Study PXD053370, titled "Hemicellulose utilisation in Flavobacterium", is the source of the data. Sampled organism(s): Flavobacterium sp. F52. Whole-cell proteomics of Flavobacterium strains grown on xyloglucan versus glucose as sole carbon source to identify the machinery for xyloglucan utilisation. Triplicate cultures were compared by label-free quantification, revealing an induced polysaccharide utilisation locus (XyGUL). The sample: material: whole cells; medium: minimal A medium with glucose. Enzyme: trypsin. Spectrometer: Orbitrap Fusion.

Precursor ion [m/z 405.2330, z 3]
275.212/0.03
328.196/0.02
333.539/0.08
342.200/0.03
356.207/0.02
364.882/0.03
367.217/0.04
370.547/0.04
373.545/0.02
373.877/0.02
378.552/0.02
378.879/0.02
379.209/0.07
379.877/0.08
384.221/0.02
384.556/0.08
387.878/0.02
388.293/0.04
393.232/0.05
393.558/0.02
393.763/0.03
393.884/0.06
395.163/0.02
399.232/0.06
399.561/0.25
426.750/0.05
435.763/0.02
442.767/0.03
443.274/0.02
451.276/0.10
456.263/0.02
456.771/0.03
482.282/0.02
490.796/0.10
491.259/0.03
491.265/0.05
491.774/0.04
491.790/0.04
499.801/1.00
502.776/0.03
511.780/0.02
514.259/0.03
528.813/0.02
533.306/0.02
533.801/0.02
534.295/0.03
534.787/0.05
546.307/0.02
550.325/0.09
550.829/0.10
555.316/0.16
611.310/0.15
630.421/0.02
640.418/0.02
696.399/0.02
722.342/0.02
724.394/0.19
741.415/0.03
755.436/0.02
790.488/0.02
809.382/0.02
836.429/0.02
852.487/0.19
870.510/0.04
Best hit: NTPDRLEIKK
Certainty: very strong, 99%
Runners-up: n/a
Chemical formula: C52H92N16O17
Share of listed intensity explained: 59%
Observed mass: 1212.677 Da
Order taken from the database: L6-E7
Fragment assignments:
275.212 y2 +KK
388.293 y3 +I
630.421 y5 +LE
393.763 y6++ +R
451.276 y7++ +D
499.801 y8++ +P
333.539 y8+++
550.325 y9++ +T
367.217 y9+++
534.295 b9++
442.767 y7-NH3++
490.796 y8-H2O++
809.382 b7-NH3
399.232 prec-H2O+++
399.561 prec-NH3+++
514.259 internal DRLE
611.310 internal PDRLE
724.394 internal PDRLEI
550.829 y9++ iso1